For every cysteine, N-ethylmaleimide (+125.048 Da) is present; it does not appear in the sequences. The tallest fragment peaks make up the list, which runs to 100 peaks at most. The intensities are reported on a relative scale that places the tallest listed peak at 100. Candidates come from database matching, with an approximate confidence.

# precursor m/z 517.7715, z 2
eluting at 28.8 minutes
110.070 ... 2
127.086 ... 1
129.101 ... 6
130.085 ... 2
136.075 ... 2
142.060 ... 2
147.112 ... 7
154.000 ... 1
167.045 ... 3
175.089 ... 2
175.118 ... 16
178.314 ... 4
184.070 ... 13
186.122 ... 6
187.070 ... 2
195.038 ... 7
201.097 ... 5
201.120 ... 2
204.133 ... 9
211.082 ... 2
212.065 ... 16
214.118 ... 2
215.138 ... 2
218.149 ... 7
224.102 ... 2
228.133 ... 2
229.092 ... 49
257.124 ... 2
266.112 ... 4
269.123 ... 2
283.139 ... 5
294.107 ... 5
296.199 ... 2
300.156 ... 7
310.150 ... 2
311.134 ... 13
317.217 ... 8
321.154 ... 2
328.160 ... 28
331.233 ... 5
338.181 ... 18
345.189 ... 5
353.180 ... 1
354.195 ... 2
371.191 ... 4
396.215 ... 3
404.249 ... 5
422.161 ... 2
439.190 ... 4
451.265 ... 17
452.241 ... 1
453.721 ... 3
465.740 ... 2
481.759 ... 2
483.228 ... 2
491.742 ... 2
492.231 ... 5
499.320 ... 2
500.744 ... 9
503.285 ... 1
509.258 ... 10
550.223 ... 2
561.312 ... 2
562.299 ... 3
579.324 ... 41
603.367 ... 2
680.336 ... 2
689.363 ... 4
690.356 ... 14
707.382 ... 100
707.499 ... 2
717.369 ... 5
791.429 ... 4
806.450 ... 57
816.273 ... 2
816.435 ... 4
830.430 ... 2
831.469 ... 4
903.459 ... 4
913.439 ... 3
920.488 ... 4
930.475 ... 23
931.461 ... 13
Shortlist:
1. NNVQQLYR [99%]
Mods: none | Theoretical neutral mass: 1033.5305 Da | Backbone bonds with an ion: 7 of 7 | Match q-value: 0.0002
Peaks accounted for: y1 +R = 175.118, y2 +Y = 338.181, y3 +L = 451.265, y4 +Q = 579.324, y5 +Q = 707.382, y5++ = 354.195, y6 +V = 806.450, y7 +N = 920.488, b2 +NN = 229.092, b3 +V = 328.160, y2-NH3 = 321.154, y4-H2O = 561.312, y4-NH3 = 562.299, y5-NH3 = 690.356, y7-NH3 = 903.459, y7-NH3++ = 452.241, b2-H2O = 211.082, b2-NH3 = 212.065, b3-H2O = 310.150, b3-NH3 = 311.134, b4-NH3 = 439.190, b6-NH3 = 680.336, a2 = 201.097, precursor-NH3++ = 509.258, internal-NV-CO = 186.122, internal-NV = 214.118, internal-VQ = 228.133, internal-QQ = 257.124, imm Y = 136.075

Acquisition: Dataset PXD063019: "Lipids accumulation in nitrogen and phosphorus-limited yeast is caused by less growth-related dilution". Species in the dataset: Yarrowia lipolytica and Rhodotorula toruloides. Experimental condition: strain: IFO0880; material: cells; method: label-free data-dependent acquisition, Orbitrap Fusion Lumos. For digestion, trypsin was used. How were the ions fragmented? By HCD.